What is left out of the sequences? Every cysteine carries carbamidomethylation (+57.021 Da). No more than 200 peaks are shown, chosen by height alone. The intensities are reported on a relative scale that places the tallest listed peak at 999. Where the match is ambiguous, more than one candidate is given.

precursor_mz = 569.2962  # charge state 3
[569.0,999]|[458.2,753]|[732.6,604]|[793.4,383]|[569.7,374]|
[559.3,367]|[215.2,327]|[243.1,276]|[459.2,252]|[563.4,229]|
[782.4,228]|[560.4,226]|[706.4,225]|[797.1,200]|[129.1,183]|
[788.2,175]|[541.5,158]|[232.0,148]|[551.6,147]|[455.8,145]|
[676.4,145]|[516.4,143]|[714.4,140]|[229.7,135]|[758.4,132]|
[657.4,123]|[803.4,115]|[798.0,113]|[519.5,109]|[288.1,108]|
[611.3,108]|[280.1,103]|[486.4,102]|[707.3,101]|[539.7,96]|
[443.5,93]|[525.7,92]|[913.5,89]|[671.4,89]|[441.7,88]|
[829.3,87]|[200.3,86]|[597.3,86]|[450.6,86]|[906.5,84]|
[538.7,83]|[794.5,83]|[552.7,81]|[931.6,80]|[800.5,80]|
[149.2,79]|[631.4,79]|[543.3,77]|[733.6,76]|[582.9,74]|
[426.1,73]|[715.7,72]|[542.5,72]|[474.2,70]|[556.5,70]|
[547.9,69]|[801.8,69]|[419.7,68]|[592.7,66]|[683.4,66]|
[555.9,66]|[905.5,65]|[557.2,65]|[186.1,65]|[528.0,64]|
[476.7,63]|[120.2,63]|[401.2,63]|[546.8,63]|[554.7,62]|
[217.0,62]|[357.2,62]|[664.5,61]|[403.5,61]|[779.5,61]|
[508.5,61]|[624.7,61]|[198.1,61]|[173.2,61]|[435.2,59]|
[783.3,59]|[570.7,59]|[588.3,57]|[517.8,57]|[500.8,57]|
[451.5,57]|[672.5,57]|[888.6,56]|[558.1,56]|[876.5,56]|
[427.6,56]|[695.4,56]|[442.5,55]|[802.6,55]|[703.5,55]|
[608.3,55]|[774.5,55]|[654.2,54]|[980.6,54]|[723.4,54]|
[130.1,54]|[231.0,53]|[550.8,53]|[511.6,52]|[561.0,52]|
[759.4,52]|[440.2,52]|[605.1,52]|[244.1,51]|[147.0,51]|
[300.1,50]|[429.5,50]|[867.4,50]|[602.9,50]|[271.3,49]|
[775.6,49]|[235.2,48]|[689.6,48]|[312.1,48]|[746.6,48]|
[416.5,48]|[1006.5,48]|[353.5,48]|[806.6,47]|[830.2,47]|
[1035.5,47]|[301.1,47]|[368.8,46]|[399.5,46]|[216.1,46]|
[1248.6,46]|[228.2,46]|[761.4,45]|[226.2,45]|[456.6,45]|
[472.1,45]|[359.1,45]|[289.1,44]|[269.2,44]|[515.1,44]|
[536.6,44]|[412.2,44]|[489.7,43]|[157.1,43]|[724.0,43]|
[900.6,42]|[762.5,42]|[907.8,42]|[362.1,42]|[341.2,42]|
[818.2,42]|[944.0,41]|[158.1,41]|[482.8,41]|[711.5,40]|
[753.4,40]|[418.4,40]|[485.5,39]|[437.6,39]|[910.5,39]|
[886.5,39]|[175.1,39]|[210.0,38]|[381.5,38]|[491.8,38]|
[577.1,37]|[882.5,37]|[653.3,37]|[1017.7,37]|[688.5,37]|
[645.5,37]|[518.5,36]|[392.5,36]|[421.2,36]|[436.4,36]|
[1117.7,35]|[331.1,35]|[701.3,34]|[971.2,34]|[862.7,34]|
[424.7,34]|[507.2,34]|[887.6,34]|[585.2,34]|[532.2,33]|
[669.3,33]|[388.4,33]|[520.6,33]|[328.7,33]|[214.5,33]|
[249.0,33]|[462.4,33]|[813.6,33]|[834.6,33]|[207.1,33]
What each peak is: 175.1: y(1), 232.0: y(2), 458.2: y(4), 559.3: y(5), 706.4: y(6), 793.4: y(7), 906.5: y(8), 1035.5: y(9), 732.6: y(13)++, 797.1: y(14)++, 243.1: b(2), 300.1: b(3), 543.3: b(5), 671.4: b(6), 800.5: b(7), 913.5: b(8), 1248.6: b(11), 624.7: b(11)++, 782.4: b(7)-H2O, 215.2: a(2), 563.4: precursor-H2O+++, 120.2: imm(F), 459.2: y(4) isotope, 707.3: y(6) isotope, 783.3: b(7)-H2O isotope, 794.5: y(7) isotope
Hits:
1) IEGKDKEISFTPEGR [near certain, 99%]
Chemical formula: C74H120N20O26; Calculated mass: 1704.8683 Da; Precursor error: -0.9 ppm; Cleavages seen: 12 of 14; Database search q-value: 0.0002; Precursor neutral mass: 1704.867 Da; Residues the ladder does not order: K4-D5, P12-E13

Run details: Taxon: Methylorubrum extorquens PA1. Protein digestion was performed with trypsin. Fragmentation by HCD; spectra measured on Orbitrap Fusion. Low-resolution MS/MS; allow 0.5 m/z on fragment masses.